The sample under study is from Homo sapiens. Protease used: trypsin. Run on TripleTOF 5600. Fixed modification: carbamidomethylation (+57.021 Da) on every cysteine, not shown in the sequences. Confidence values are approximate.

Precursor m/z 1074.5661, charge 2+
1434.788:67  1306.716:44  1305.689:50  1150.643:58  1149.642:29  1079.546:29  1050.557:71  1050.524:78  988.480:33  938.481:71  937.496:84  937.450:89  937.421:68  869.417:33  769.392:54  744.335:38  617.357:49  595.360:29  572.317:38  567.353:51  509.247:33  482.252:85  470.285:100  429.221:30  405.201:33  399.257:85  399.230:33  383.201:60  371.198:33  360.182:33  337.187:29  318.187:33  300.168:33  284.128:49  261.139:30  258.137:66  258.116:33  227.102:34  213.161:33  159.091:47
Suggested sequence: VLWAFPEGVVLPAPYYGNR
ID confidence: 90%
Mods: none | Mass error: -1.3 ppm | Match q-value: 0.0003 | From protein: Matrix-remodeling-associated protein 5 (MXRA5, Q9NR99) | Position in protein: 2476-2494 | Organism: Homo sapiens | Observed mass: 2147.118 Da
Labelled peaks: 509.247 = y4 | 937.450 = y8 | 1050.524 = y9 | 1305.689 = y12 | 213.161 = b2 | 470.285 = b4 | 159.091 = immonium W